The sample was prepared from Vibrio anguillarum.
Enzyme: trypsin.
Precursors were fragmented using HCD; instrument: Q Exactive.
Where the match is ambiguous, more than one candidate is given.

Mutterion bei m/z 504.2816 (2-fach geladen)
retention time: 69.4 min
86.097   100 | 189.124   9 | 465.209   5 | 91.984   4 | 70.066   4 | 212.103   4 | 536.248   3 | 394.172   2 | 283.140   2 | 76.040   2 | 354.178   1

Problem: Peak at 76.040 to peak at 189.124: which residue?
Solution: They sit 113.084 apart, and that matches leucine or isoleucine (L/I) (residue mass 113.084).

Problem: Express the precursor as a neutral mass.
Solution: Computed: 1006.549 Da. Method: (m/z − 1.00728) × 2.

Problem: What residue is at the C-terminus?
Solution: G, that is, glycine.

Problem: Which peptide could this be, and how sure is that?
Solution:
1) [-17.0265]-QAPNAALGLLG	99%

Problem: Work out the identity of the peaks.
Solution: 76.040 is y1 | 189.124 is y2 | 394.172 is b4 | 465.209 is b5 | 536.248 is b6 | 212.103 is int(PN) | 283.140 is int(APN) | 354.178 is int(APNA) | 70.066 is Imm-P | 86.097 is Imm-L/I

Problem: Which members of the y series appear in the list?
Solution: y1 and y2.

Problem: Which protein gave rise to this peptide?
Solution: Flagellin C (flaC, Q56574), residues 367 to 377; the same sequence is also encoded elsewhere (other genes: 2).

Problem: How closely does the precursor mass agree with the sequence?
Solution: The theoretical value, m/z 504.2796, yields a relative error of +3.9 ppm.